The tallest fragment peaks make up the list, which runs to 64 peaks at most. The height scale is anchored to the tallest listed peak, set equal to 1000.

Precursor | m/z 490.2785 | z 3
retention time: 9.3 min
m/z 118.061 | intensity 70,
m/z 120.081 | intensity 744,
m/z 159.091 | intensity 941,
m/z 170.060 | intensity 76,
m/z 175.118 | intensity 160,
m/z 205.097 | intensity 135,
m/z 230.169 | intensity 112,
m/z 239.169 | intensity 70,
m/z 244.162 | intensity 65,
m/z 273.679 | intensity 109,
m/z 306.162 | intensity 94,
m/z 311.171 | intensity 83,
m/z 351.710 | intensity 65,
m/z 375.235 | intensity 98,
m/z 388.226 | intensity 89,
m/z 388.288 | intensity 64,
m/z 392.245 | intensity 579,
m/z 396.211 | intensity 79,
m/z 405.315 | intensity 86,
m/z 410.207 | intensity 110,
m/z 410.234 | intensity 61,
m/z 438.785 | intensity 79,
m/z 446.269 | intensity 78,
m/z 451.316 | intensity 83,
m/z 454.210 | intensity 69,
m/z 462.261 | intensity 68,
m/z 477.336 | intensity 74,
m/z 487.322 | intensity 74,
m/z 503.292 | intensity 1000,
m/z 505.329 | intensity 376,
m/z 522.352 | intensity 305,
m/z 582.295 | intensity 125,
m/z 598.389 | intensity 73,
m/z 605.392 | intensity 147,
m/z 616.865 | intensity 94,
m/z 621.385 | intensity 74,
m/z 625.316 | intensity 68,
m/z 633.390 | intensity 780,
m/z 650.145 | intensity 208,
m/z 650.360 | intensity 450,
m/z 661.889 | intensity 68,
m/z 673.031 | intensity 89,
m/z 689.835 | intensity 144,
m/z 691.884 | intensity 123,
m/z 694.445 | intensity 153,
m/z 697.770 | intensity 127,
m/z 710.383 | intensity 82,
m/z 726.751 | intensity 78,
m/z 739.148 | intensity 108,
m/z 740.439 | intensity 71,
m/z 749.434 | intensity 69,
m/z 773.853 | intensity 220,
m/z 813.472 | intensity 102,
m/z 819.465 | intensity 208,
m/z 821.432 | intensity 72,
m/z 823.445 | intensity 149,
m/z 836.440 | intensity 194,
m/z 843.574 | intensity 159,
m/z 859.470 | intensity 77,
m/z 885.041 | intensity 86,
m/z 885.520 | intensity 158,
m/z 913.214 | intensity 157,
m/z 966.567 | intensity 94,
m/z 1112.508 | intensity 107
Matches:
1. (tmtpro)-SLQWFGATVR [0.99]
Elemental formula: C62[13C]7H106N16[15N]2O17
Share of listed intensity explained: 56%
Bonds covered: 8 of 9
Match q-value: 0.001
Protein: Integrin alpha-5 (ITGA5, P08648)
Position in protein: 138-147
Taxon: Homo sapiens
Residues whose order the peaks leave open: T8-V9
What each peak is: {"immonium F": 120.081, "immonium W": 159.091, "y1+": 175.118, "internal-FG": 205.097, "y3+": 375.235, "b1+": 392.245, "y7-NH3++": 410.207, "y4+": 446.269, "a2+": 477.336, "b2-H2O+": 487.322, "y5+": 503.292, "b2+": 505.329, "a3+": 605.392, "b3+": 633.390, "y6+": 650.360, "b4+": 819.465, "y7+": 836.440}

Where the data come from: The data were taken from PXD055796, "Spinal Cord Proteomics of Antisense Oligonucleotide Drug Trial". Sample origin: Homo sapiens. The sample: run type: fraction series; material: spinal cord tissue; extract: high-pH reversed-phase peptide fraction; fraction: 24. Digestion enzyme: trypsin. The fragmentation method was HCD, and the measurements were made on Orbitrap Astral.